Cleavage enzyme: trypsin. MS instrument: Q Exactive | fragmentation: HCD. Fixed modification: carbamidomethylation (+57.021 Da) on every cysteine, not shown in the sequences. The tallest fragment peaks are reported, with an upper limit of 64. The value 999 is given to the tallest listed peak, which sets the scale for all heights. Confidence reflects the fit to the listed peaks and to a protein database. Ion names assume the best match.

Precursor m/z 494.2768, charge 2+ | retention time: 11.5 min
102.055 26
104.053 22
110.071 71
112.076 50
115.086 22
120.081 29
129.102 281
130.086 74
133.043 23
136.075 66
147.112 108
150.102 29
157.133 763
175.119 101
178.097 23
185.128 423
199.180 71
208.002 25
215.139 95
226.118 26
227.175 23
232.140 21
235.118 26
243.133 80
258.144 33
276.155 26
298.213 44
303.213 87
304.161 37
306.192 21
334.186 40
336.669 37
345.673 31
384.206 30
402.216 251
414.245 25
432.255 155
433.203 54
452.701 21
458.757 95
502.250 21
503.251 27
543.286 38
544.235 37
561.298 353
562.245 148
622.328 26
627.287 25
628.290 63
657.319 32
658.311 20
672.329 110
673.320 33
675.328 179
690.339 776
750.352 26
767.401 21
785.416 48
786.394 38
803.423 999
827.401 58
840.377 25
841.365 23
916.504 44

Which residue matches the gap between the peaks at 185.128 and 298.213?
The gap equals 113.085 and corresponds to leucine or isoleucine (L/I), which has a residue mass of 113.084.

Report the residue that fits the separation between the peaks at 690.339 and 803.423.
The peaks are 113.084 apart, matching leucine or isoleucine (L/I) with residue mass 113.084.

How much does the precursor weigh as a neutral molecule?
Applying (m/z − 1.00728) × 2 yields 986.539 Da.

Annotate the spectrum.
147.112 = y1+, 303.213 = y2+, 432.255 = y3+, 561.298 = y4+, 690.339 = y5+, 345.673 = y5++, 803.423 = y6+, 402.216 = y6++, 916.504 = y7+, 458.757 = y7++, 185.128 = b2+, 298.213 = b3+, 129.102 = y1-H2O+, 130.086 = y1-NH3+, 414.245 = y3-H2O+, 543.286 = y4-H2O+, 672.329 = y5-H2O+, 336.669 = y5-H2O++, 785.416 = y6-H2O+, 786.394 = y6-NH3+, 157.133 = a2+, 199.180 = int(LL-CO), 215.139 = int(LE-CO), 227.175 = int(LL), 243.133 = int(LE), 544.235 = int(EEER), 102.055 = immonium E

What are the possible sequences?
  ALLEEERK (confidence 0.99)

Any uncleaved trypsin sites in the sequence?
1 missed: after R7.

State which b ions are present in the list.
b2 and b3.